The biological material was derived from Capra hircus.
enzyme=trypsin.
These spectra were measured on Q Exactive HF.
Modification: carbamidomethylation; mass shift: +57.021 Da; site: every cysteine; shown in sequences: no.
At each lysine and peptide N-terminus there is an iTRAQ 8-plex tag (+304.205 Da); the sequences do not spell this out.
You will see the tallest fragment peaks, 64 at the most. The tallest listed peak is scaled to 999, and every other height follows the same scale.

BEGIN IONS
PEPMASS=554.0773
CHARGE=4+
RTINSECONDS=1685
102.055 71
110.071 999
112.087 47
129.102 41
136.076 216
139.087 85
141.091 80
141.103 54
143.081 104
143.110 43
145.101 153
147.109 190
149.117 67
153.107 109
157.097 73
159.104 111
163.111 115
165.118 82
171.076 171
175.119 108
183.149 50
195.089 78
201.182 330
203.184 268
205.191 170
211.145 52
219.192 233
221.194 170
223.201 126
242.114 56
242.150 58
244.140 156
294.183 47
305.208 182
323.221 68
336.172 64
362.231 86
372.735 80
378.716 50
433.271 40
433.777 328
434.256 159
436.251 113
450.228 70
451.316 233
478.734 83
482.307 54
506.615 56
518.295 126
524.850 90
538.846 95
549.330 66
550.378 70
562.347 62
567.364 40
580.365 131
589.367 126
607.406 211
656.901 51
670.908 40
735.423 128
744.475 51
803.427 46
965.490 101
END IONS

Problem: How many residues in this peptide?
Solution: 11 residues.

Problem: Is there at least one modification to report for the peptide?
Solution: Modifications to report: none.

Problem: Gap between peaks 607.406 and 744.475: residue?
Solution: Delta = 137.069; match: histidine (H) (residue mass 137.059).

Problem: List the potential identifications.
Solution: EKPLTYEHGVK
Est. probability: 0.99

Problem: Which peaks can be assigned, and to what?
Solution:
110.07	Imm-H
433.78	b2++
451.32	y1+
136.08	Imm-Y
607.41	y3+
305.21	whole tag
434.26	b1+
580.37	b5-H2O++
735.42	b7++
589.37	b5++
538.85	b4++
372.74	y4++
102.06	Imm-E
550.38	y2+
482.31	b3++
744.48	y4+
670.91	b6++

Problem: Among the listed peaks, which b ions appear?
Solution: b1, b2, b3, b4, b5, b6 and b7.

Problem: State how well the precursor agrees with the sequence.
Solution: Referenced to the computed m/z of 554.0819, the error is -8.3 ppm.

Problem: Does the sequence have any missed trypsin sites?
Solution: Zero.

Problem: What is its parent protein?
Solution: Ras homolog family member J (RHOJ, A0A452EX51), residues 174 to 184.